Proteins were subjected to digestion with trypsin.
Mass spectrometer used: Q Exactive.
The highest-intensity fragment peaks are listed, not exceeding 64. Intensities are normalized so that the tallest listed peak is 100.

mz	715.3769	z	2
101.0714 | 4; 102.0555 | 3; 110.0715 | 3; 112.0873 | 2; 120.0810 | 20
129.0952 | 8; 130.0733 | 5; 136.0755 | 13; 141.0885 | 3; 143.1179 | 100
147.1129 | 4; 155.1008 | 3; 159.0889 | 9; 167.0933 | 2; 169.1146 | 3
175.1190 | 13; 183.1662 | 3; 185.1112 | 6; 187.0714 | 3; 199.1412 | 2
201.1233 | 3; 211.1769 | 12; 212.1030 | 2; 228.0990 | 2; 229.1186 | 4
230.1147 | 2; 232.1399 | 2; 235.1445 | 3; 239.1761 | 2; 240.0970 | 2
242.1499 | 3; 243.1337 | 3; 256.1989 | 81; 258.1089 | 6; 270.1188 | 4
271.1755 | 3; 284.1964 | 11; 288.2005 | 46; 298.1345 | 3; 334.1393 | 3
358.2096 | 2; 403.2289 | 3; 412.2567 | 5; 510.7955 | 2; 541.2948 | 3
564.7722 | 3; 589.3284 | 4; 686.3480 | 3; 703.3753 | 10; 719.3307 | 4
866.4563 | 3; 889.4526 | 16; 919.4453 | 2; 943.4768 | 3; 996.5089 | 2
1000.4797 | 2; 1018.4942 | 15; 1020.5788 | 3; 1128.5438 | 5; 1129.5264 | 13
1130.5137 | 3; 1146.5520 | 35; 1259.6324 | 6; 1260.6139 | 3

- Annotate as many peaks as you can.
  y1 (175.1190), y2 (288.2005), y3 (403.2289), y5 (589.3284), y6 (703.3753), y7 (889.4526), y8 (1018.4942), y9 (1146.5520), y10 (1259.6324), b2 (284.1964), b3 (412.2567), b4 (541.2948), y2-NH3 (271.1755), y6-NH3 (686.3480), y8-H2O (1000.4797), y9-H2O (1128.5438), y9-NH3 (1129.5264), y9-H2O++ (564.7722), a1 (143.1179), a2 (256.1989), int DL-CO (201.1233), int DL (229.1186), int QE-CO (230.1147), int QE-H2O (240.0970), int IQ (242.1499), int QE (258.1089), imm(Q) (101.0714), imm(E) (102.0555), imm(R-NH3) (112.0873), imm(W) (159.0889)

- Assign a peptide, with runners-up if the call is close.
  [Carbamidomethyl]-LIQEWNSVDLR
Confidence in the match: 0.85

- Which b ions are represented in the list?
  b2, b3 and b4.